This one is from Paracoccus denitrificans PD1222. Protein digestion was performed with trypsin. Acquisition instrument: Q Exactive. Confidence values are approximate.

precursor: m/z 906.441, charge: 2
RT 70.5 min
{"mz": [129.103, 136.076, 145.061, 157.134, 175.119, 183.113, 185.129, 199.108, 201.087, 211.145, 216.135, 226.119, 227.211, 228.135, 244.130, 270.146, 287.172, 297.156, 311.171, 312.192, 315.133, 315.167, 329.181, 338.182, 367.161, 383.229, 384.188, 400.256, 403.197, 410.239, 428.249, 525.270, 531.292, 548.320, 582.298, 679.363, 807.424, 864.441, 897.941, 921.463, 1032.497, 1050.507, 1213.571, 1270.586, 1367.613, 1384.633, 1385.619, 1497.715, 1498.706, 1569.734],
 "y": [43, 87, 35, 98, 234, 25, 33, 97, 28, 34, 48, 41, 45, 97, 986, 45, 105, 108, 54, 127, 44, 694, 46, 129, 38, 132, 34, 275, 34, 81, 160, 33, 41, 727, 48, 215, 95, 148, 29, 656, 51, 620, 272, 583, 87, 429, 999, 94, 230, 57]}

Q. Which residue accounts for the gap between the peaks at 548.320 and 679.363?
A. The separation is 131.043, consistent with methionine (M) at residue mass 131.040.

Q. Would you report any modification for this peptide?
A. No, none.

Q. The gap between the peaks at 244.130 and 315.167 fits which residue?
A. The spacing of 71.037 matches alanine (A), whose residue mass is 71.037.

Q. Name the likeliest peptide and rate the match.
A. SGVALNGYEGGQMPLYR, almost certain, 99%

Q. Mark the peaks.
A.
m/z 175.119: y1
m/z 338.182: y2
m/z 548.320: y4
m/z 679.363: y5
m/z 807.424: y6
m/z 864.441: y7
m/z 921.463: y8
m/z 1050.507: y9
m/z 1213.571: y10
m/z 1270.586: y11
m/z 1384.633: y12
m/z 1497.715: y13
m/z 145.061: b2
m/z 244.130: b3
m/z 315.167: b4
m/z 428.249: b5
m/z 531.292: y4-17
m/z 1032.497: y9-18
m/z 1367.613: y12-17
m/z 226.119: b3-18
m/z 297.156: b4-18
m/z 410.239: b5-18
m/z 525.270: b6-17
m/z 216.135: a3
m/z 287.172: a4
m/z 400.256: a5
m/z 157.134: AL-28 internal
m/z 185.129: AL internal
m/z 211.145: PL internal
m/z 228.135: LN internal
m/z 136.076: Imm-Y